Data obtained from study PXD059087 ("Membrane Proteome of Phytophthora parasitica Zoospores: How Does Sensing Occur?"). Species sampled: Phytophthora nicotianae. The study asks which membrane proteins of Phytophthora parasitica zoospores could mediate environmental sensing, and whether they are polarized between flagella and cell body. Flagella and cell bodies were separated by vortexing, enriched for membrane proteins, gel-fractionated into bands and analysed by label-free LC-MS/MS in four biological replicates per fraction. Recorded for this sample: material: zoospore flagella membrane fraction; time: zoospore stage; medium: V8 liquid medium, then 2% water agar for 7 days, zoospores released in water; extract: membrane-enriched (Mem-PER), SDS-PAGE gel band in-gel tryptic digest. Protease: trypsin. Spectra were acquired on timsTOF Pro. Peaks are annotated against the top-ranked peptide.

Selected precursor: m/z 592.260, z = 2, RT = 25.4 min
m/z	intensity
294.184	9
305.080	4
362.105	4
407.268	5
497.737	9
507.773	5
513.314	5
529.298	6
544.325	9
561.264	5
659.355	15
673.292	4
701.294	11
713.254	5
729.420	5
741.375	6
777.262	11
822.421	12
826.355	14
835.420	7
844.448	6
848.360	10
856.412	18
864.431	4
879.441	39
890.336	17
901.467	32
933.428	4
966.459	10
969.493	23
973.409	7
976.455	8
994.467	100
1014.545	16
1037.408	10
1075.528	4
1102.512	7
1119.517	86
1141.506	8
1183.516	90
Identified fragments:
y2 +FK	294.184
y3 +L	407.268
y4 +H	544.325
y5 +D	659.355
y6 +Y	822.421
y7 +G	879.441
y8 +D	994.467
y8^2	497.737
b2 +(ac)-M(ox)D	305.080
b3 +G	362.105
b6 +YDH	777.262
b7 +L	890.336
b8 +F	1037.408
y8-H2O	976.455
b6-CH4SO	713.254
b8-CH4SO	973.409
parent	1183.516
Match: (ac)-M(ox)DGYDHLFK
Confidence: firm
Monoisotopic mass: 1182.5016 Da; Share of listed intensity explained: 54%; Cleavages seen: 8 of 8; Observed mass: 1182.505 Da; Stretches of unproven order: none